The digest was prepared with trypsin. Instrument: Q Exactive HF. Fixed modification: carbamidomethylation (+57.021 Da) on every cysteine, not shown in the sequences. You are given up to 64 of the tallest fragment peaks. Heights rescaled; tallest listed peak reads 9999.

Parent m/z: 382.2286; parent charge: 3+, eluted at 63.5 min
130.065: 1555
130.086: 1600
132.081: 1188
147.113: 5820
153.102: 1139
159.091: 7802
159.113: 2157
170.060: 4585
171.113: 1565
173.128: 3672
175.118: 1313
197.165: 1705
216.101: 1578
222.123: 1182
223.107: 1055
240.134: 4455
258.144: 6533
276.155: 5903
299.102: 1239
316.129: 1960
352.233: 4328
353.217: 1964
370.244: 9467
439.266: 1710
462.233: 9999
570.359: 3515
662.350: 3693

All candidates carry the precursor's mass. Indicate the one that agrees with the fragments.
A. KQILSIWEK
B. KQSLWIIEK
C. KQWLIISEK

A, KQILSIWEK.

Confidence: 99%
Peaks accounted for:
- 130.09: y1-NH3
- 147.11: y1
- 159.09: imm(W)
- 223.11: y3-NH3(2+)
- 240.13: b2-NH3
- 258.14: y2-H2O
- 276.16: y2
- 316.13: internal WE
- 352.23: b3-H2O
- 353.22: b3-NH3
- 370.24: b3
- 462.23: y3
- 570.36: b5
- 662.35: y5